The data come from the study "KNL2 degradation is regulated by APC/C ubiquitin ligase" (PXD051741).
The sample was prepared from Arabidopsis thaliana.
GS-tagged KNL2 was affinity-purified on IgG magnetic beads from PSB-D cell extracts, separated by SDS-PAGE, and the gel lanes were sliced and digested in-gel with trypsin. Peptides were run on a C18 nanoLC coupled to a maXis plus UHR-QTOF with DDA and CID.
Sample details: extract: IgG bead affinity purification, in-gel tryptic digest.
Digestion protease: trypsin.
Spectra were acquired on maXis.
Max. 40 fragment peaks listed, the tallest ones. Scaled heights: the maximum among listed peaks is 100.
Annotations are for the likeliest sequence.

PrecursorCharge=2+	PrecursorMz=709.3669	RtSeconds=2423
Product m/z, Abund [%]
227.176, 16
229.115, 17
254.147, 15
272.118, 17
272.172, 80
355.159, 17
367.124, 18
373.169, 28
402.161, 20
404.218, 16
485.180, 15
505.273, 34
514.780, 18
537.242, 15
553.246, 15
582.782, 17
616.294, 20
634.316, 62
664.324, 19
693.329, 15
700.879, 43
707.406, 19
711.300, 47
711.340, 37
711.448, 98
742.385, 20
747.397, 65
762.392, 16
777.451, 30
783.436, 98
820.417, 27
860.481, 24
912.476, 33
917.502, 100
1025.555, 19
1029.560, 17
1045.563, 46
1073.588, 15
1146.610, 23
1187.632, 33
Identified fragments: y3 = 404.218 | y4 = 505.273 | y5 = 634.316 | y6 = 747.397 | y7 = 860.481 | y8 = 917.502 | y9 = 1045.563 | y10 = 1146.610 | b4 = 373.169 | y5-H2O = 616.294 | b4-H2O = 355.159
Top candidate: GDVTQGLLETTQR - very strong
Bonds covered: 8 of 12; Neutral mass: 1416.719 Da